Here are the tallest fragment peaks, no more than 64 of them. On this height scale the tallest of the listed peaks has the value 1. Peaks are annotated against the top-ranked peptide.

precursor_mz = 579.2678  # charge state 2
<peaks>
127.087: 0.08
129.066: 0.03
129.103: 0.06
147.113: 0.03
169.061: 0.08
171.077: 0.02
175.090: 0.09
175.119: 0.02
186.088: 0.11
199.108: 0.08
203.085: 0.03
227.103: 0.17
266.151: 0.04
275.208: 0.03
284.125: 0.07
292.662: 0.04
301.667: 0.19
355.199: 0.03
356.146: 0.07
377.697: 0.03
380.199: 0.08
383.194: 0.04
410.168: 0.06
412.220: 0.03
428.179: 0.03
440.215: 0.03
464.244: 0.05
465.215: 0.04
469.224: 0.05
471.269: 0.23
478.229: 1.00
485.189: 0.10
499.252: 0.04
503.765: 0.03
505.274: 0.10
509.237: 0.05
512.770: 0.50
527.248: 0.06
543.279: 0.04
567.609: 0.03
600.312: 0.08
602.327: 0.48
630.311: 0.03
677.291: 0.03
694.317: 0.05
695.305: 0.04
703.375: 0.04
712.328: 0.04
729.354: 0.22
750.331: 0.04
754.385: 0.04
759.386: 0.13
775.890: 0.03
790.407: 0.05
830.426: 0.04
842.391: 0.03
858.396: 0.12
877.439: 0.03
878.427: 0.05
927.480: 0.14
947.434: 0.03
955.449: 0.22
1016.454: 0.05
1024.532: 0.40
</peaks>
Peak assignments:
175.12 y1 +R
471.27 y5
600.31 y6 +E
729.35 y7 +E
858.40 y8 +E
955.45 y9 +P
478.23 y9++
203.09 b2 +AM
712.33 y7-NH3
469.22 y9-H2O++
175.09 a2
356.15 int PEE
485.19 int PEEE
Peptide: AMPEEEPAAGR
Probability correct: 0.99
Modifications: none
Molecular formula: C47H76N14O18S
Intensity explained: 36%
Bonds covered: 6 of 10
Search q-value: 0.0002
Observed mass: 1156.521 Da
Stretches of unproven order: A1-M2, P7-G10
Looks chimeric with: KDDLASETSSTPGTATR (3+, m/z 579.62): y5 505.27, b5 543.28, y6 602.33, b6 630.31, y7 703.38, y8 790.41, y9 877.44, b9 947.43

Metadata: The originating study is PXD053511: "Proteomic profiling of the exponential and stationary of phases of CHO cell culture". Material from Cricetulus griseus was analysed. Experimental condition: strain: CHO-K1GS (non-antibody producing); material: cell pellet; medium: CD FortiCHO with 4 mM L-glutamine; treatment: cycloheximide before harvest; dose: 100 µg/ml for 5 min; time: 96 h (exponential phase). Peptides were generated by digestion with trypsin. Measured on Orbitrap Eclipse (HCD).